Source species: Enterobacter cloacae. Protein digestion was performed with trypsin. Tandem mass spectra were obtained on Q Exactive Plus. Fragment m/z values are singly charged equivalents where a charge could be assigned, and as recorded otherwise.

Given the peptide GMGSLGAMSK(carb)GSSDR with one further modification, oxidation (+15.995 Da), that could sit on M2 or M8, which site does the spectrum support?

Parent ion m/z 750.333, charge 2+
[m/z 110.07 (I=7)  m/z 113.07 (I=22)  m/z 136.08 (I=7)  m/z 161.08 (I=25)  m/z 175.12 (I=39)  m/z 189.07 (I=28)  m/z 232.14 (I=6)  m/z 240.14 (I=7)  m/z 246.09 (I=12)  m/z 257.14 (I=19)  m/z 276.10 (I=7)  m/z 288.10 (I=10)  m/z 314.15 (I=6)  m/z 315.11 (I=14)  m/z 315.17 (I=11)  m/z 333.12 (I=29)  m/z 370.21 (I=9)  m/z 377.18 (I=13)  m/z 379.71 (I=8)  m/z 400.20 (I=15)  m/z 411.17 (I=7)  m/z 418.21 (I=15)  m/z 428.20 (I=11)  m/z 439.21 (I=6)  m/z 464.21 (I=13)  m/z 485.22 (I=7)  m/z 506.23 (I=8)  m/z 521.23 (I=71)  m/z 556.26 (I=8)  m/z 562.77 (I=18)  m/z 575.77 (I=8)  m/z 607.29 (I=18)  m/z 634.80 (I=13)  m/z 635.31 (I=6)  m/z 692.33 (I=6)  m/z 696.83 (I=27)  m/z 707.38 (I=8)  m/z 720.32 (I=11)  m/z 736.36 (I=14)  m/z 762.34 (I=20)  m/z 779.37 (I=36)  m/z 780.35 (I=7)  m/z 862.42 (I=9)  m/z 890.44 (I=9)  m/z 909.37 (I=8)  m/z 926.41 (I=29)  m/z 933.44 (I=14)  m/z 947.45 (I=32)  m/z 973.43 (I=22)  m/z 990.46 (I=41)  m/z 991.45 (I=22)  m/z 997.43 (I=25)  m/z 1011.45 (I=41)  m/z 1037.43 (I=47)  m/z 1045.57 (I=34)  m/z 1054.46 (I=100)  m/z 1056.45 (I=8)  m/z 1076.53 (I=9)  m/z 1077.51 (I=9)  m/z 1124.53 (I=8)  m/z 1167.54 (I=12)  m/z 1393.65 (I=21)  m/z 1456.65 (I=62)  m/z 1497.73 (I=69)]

The observation of b4 at 333.12, y8 at 926.41 and y10 at 1054.46 is consistent with M8 and inconsistent with M2. The site is M8: GMGSLGAM(ox)SK(carb)GSSDR.

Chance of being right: 0.90
Assigned peaks:
a2 161.08
y1 175.12
b2 189.07
b3 246.09
internal-MGS 276.10
b4-H2O 315.11
internal-GSLG 315.17
b4 333.12
y3 377.18
b5-H2O 428.20
y4 464.21
b6-H2O 485.22
y5 521.23
b7-H2O 556.26
y11-NH3++ 575.77
y6 692.33
y7-NH3 762.34
y7 779.37
y8-NH3 909.37
y8 926.41
y9-CH4SO 933.44
y10-CH4SO 990.46
y9 997.43
y10-NH3 1037.43
y10 1054.46
y11 1167.54